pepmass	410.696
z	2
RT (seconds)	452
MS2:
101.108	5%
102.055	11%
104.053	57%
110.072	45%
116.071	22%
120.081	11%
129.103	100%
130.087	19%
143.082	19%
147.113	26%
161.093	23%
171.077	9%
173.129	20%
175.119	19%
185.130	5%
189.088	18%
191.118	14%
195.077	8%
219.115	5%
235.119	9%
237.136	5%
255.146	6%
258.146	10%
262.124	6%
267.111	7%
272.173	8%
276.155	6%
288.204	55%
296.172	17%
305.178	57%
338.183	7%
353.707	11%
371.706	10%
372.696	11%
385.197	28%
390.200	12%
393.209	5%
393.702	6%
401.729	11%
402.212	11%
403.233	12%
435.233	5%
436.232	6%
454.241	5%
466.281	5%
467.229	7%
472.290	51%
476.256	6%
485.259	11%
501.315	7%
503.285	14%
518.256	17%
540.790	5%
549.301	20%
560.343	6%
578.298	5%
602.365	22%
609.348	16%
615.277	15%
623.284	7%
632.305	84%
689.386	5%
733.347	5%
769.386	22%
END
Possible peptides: {"STNDDIR": "high"}
Monoisotopic mass: 819.3723 Da
Matched intensity: 23%
Source protein: Conserved domain protein (DVU_3002, Q726V4)
Organism: Nitratidesulfovibrio vulgaris
Neutral mass: 819.377 Da
Order not fixed by the main ion series: none
Interpreted peaks: 175.119 -> y1 +R, 288.204 -> y2 +I, 403.233 -> y3 +D, 518.256 -> y4 +D, 632.305 -> y5 +N, 733.347 -> y6 +T, 189.088 -> b2 +ST, 615.277 -> y5-NH3, 171.077 -> b2-H2O, 161.093 -> a2

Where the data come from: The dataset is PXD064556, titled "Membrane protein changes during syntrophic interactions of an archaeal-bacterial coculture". The study's record names Nitratidesulfovibrio vulgaris str. Hildenborough and Methanococcus maripaludis S2. Sample details: material: whole cells; medium: CCMA medium, anaerobic, 37 °C; time: stationary phase. The peptides come from proteins digested with trypsin. Recorded with HCD fragmentation (instrument: Orbitrap Exploris 480).